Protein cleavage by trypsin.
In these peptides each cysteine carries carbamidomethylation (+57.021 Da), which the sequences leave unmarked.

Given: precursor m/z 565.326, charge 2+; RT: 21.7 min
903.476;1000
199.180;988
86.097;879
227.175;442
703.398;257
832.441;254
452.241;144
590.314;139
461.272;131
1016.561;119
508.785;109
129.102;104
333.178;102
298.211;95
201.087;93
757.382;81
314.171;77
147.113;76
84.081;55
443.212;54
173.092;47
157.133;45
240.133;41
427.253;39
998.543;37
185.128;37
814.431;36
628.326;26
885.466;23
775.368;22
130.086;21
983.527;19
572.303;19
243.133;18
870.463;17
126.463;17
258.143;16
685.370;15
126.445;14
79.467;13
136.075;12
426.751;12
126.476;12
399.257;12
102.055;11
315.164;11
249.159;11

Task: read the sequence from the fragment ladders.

The precursor ion at m/z 565.326 carries charge 2+, so its neutral mass is 1128.637 Da.

With water plus a proton (19.018) as the starting point, the y ladder from the C-terminus reads:
y1 147.113: +128.095 = K
y ion 333.178: +186.065 = a gap that fits W, or A + D, or E + G (order open)
y ion 461.272: +128.094 = K
y ion 590.314: +129.042 = E
y ion 703.398: +113.084 = L/I
y ion 832.441: +129.043 = E
y ion 903.476: +71.035 = A
y ion 1016.561: +113.085 = L/I
Whole peptide (MH+) minus the last y ion: 113.08 = L/I

We read the b series from the N-terminus, starting from a proton (1.007):
b2 227.175: +226.168 = maybe L/I + L/I
b3 298.211: +71.036 = A
b4 427.253: +129.042 = E

The steps fix LLAELEK{186.065}K, where a mass stands for residues that they leave open. I and L are not distinguished.

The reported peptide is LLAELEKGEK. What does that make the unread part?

186.065 = GE (calculated 186.064)
Whole peptide: calculated 1128.639 Da, measured 1128.637.

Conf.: firm
Fragment ions:
m/z 147.113: y(1)
m/z 333.178: y(3)
m/z 461.272: y(4)
m/z 590.314: y(5)
m/z 703.398: y(6)
m/z 832.441: y(7)
m/z 903.476: y(8)
m/z 452.241: y(8)^2
m/z 1016.561: y(9)
m/z 508.785: y(9)^2
m/z 227.175: b(2)
m/z 298.211: b(3)
m/z 427.253: b(4)
m/z 129.102: y(1)-H2O
m/z 130.086: y(1)-NH3
m/z 258.143: y(2)-H2O
m/z 315.164: y(3)-H2O
m/z 572.303: y(5)-H2O
m/z 814.431: y(7)-H2O
m/z 885.466: y(8)-H2O
m/z 998.543: y(9)-H2O
m/z 199.180: a(2)
m/z 399.257: a(4)
m/z 157.133: LA-CO internal
m/z 173.092: AE-CO internal
m/z 185.128: LA internal
m/z 201.087: AE internal
m/z 243.133: EL internal
m/z 314.171: LAE internal
m/z 443.212: AELE internal
m/z 84.081: imm(K-NH3)
m/z 86.097: imm(L/I)
m/z 102.055: imm(E)